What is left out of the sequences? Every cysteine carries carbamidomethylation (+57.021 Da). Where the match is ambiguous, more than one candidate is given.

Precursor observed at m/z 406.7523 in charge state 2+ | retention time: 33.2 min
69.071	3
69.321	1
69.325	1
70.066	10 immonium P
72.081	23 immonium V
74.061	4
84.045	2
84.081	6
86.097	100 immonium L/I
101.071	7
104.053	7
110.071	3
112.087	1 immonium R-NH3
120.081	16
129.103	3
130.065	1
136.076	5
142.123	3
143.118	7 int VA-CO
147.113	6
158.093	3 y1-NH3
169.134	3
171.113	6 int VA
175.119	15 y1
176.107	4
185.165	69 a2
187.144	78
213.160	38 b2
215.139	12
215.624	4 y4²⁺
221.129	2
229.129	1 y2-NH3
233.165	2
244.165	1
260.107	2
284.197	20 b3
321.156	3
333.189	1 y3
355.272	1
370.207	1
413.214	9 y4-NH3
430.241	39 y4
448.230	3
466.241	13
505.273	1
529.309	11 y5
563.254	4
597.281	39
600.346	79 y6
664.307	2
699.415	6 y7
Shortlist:
1) IVAVPSAR (0.99)
Mods: none; Monoisotopic mass: 811.4916 Da; Precursor error: -1.9 ppm; Explained intensity: 65%; Backbone bonds with an ion: 6 of 7; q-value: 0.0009; Neutral mass: 811.490 Da

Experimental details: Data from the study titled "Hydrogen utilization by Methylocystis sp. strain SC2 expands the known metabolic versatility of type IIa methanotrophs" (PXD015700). Origin (species): Methylocystis hydrogenophila. Experimental condition: strain: SC2; material: cells. Proteolytic enzyme: trypsin. Run on Q Exactive.